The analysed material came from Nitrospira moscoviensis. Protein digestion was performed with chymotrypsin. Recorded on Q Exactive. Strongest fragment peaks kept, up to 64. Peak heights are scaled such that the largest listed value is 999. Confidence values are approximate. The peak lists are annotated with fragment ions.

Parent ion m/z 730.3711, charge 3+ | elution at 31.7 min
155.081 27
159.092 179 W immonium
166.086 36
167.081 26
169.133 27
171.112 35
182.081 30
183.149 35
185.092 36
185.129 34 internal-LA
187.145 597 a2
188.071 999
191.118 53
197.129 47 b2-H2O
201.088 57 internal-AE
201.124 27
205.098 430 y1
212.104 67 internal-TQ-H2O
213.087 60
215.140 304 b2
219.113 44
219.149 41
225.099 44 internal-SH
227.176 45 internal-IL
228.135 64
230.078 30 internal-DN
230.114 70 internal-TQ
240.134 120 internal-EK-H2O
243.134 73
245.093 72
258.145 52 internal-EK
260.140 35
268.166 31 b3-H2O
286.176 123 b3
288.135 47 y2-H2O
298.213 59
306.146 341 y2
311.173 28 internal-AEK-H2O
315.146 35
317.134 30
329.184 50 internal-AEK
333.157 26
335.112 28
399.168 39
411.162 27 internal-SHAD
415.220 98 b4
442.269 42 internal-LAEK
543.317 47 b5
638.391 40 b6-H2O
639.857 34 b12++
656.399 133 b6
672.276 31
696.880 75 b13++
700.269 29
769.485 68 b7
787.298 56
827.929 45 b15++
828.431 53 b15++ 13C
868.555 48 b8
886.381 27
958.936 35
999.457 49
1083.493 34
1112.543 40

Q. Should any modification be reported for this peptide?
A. No modification to report.

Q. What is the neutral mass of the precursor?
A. The neutral mass is 2188.091 Da, from (m/z − 1.00728) × 3.

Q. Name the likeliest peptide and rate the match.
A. TLAEKILVSHADNFDTQTW, probability 0.99

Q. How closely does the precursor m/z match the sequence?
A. The calculated m/z equals 730.3673; accordingly, the error equals +5.2 ppm.

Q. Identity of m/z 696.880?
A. It is b13++ at m/z 696.880: the first 13 residues (TLAEKILVSHADN), charge 2+.

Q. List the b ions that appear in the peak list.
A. b2, b3, b4, b5, b6, b7, b8, b12, b13 and b15.